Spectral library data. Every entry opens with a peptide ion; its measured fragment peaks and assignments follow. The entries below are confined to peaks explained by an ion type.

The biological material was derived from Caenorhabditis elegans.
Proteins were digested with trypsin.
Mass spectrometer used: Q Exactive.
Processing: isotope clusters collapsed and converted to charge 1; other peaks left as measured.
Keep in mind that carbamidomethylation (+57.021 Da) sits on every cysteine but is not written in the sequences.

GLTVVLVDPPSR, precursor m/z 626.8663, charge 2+
171.11 2 b2
175.12 4 y1
201.12 3 int. TV
213.16 4 int. VL
254.15 18 b3-H2O
272.16 5 b3
353.22 7 b4-H2O
371.23 5 b4
456.26 100 y4
470.30 3 b5
670.35 4 y6
783.43 12 y7
882.50 9 y8
Reliability: very high, 99%

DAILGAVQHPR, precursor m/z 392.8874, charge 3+
158.09 8 y1-NH3
159.08 53 a2
175.12 77 y1
187.07 24 b2
272.17 46 y2
318.68 11 y5^2
409.23 32 y3
537.29 45 y4
764.41 100 y7
877.50 26 y8
Reliability: very high, 99%

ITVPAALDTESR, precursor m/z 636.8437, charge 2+
141.10 4 int. PA-CO
169.10 7 int. PA
175.12 4 y1
187.14 1 a2
197.13 24 b2-H2O
215.14 7 b2
240.13 2 int. PAA
262.15 4 y2
296.20 12 b3-H2O
492.24 4 y4
529.77 2 y10^2
607.27 7 y5
720.36 4 y6
791.39 14 y7
862.43 11 y8
959.48 100 y9
Reliability: very high, 99%

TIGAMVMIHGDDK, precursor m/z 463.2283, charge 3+
147.11 11 y1
187.14 100 a2
215.14 7 b2
260.11 15 int. GAM
262.14 10 y2
310.12 3 int. HGD
434.19 7 y4
571.25 15 y5
684.33 12 y6
815.38 16 y7
914.44 13 y8
Reliability: very high, 99%

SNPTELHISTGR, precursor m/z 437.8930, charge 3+
171.11 17 int. PT-CO
174.09 7 a2
175.12 33 y1
181.10 8 int. PT-H2O
185.06 23 b2-NH3
199.11 8 int. PT
201.12 9 int. IS
202.08 30 b2
203.10 18 int. TE-CO
231.10 17 int. TE
251.15 8 int. LH
310.14 11 int. PTE-H2O
328.15 14 int. PTE
333.19 7 y3
420.22 55 y4
441.23 7 int. PTEL
533.30 49 y5
578.29 10 int. PTELH
670.36 74 y6
783.45 15 y7
912.49 14 y8
1013.54 56 y9
1110.59 100 y10
Reliability: very high, 99%